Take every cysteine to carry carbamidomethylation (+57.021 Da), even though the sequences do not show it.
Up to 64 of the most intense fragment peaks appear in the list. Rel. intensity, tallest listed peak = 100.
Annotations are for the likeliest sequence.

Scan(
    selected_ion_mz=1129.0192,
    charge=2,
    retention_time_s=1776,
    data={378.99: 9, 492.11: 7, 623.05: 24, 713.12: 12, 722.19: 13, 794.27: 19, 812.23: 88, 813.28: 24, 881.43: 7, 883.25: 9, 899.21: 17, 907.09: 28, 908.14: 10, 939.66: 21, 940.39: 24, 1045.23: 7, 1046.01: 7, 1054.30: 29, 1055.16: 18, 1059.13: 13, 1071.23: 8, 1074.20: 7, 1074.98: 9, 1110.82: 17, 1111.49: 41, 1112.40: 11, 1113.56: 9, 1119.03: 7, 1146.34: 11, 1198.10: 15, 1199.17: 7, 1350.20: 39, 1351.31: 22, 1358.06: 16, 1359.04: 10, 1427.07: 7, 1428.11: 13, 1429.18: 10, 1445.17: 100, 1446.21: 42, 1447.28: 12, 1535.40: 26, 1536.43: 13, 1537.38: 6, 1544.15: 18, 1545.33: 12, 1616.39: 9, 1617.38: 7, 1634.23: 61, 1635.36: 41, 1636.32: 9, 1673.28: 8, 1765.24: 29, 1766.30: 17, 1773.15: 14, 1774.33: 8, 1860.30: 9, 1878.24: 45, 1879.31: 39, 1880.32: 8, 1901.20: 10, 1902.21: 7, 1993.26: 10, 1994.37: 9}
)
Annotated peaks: y3 378.99, y4 492.11, y5 623.05, y6 722.19, y8 907.09, y9 1054.30, y10 1111.49, y11 1198.10, y13 1445.17, b7 713.12, b8 812.23, b9 899.21, b10 1059.13, b11 1146.34, b13 1350.20, b15 1535.40, b8-H2O 794.27, b9-H2O 881.43, b8 iso1 813.28, y8 iso1 908.14, y9 iso1 1055.16, y10 iso1 1112.40, y11 iso1 1199.17, b13 iso1 1351.31, y13 iso1 1446.21, b15 iso1 1536.43
Rank 1: LLEGATQVSCSGFGQVMIDNM
Confidence in the match: very high, 99%
Modifications: only the fixed ones | Molecular formula: C94H153N25O33S3 | Calculated mass: 2256.0225 Da | Matched intensity: 53% | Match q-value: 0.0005 | Order taken from the database: L1-Q7, G14-Q15, D19-M21

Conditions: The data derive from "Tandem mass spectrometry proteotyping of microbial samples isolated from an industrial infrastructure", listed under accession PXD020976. Cell pellets lysed in LDS buffer with bead-beating, short SDS-PAGE migration, in-gel trypsin digestion, nanoLC C18 gradient, LTQ-Orbitrap XL MS/MS. Protease: trypsin. Fragment m/z values are accurate only to about 0.5.